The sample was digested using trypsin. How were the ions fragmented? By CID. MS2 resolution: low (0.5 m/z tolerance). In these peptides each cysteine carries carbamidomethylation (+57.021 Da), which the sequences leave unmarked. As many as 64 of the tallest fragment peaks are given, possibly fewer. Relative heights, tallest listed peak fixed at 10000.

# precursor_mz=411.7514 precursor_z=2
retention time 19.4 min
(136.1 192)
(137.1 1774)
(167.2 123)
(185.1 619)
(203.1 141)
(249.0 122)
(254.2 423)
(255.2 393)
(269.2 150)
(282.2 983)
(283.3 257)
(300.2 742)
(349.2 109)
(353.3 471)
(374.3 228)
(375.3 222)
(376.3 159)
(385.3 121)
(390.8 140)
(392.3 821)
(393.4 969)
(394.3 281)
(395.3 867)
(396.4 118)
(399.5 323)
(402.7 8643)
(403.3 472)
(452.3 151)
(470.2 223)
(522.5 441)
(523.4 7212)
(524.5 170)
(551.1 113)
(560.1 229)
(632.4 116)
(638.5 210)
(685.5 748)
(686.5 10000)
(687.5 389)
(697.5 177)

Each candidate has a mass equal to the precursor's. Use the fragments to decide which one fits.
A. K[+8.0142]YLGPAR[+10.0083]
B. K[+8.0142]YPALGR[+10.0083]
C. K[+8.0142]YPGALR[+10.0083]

Option A: K[+8.0142]YLGPAR[+10.0083]. Matched b and y ions: 7 for A, 5 for B and 5 for C.

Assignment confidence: 99%
What each peak is: 185.1: y1 | 353.3: y3 | 523.4: y5 | 686.5: y6 | 300.2: b2 | 470.2: b4 | 638.5: b6 | 392.3: y4-H2O | 393.4: y4-NH3 | 282.2: b2-H2O | 395.3: b3-H2O | 402.7: prec-H2O(2+) | 394.3: y4-NH3 isotope | 524.5: y5 isotope | 687.5: y6 isotope